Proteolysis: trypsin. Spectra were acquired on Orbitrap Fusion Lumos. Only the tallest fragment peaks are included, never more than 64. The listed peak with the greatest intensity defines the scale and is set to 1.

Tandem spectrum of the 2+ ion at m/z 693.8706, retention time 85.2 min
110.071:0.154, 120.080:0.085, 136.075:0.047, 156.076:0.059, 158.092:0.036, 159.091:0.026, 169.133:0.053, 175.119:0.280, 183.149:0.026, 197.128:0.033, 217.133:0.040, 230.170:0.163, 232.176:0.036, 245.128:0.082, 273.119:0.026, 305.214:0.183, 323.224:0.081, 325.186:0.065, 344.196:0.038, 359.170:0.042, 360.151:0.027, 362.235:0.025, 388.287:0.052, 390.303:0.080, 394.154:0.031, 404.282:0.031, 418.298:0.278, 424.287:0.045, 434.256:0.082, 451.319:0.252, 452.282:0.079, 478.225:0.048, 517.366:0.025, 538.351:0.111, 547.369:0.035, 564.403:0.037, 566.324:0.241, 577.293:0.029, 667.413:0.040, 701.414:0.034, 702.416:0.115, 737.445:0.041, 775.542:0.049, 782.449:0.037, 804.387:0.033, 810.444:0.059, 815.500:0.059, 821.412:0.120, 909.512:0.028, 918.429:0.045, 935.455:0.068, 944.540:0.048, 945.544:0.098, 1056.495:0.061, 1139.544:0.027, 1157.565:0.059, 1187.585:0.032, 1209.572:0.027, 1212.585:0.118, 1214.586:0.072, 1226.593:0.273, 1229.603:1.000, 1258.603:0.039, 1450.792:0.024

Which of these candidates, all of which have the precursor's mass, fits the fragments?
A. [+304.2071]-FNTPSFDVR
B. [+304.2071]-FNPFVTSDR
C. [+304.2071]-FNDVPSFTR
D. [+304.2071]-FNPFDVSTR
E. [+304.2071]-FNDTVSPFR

Answer: B
Matched b and y ion counts: 5 for A, 9 for B, 5 for C, 7 for D and 5 for E.

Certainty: 0.99
Marked peaks: 175.119: y1, 566.324: b2, 305.214: tag ion, 821.412: y7, 120.080: imm(F), 452.282: b1, 935.455: y8, 810.444: b4, 478.225: y4, 918.429: y8-NH3, 424.287: a1, 359.170: y3-H2O, 344.196: PFV internal, 782.449: a4, 158.092: y1-NH3, 804.387: y7-NH3, 577.293: y5, 909.512: b5, 360.151: y3-NH3, 273.119: y2-NH3